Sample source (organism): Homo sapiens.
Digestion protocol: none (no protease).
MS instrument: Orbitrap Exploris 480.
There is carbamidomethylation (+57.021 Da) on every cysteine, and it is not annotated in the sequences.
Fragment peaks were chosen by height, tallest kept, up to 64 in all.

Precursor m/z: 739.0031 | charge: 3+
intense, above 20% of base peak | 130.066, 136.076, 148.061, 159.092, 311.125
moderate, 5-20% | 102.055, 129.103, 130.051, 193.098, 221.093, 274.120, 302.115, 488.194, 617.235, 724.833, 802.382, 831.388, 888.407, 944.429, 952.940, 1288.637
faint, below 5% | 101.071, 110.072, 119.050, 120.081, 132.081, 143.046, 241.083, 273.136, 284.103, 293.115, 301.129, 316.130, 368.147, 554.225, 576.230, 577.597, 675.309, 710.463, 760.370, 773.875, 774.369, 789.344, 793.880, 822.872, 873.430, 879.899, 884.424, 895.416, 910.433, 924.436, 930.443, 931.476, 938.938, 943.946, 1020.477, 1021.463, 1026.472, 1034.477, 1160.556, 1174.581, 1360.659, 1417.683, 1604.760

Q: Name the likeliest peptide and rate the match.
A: DWWEKKPFSEDVNWGYE
Conf.: 99%

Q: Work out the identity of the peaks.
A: imm(E) at 102.055 | imm(F) at 120.081 | y1-H2O at 130.051 | imm(Y) at 136.076 | y1 at 148.061 | imm(W) at 159.092 | int. GY-CO at 193.098 | int. GY at 221.093 | int. NW-CO at 273.136 | a2 at 274.120 | b2-H2O at 284.103 | y2-H2O at 293.115 | int. NW at 301.129 | b2 at 302.115 | y2 at 311.125 | int. WE at 316.130 | y3 at 368.147 | b3 at 488.194 | y4 at 554.225 | int. PFSED at 576.230 | b4 at 617.235 | b11^2 at 724.833 | b12^2 at 774.369 | b13-NH3^2 at 822.872 | b13^2 at 831.388 | b6 at 873.430 | b14^2 at 924.436 | b15-NH3^2 at 944.429 | b15^2 at 952.940 | b16^2 at 1034.477

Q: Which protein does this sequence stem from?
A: Secretogranin-1 (CHGB, P05060), residues 569 to 585.

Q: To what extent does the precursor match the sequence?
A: The error is +8.1 ppm, given a calculated m/z of 738.9971.

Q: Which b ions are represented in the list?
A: b2, b3, b4, b6, b11, b12, b13, b14, b15 and b16.

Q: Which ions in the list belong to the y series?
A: y1, y2, y3 and y4.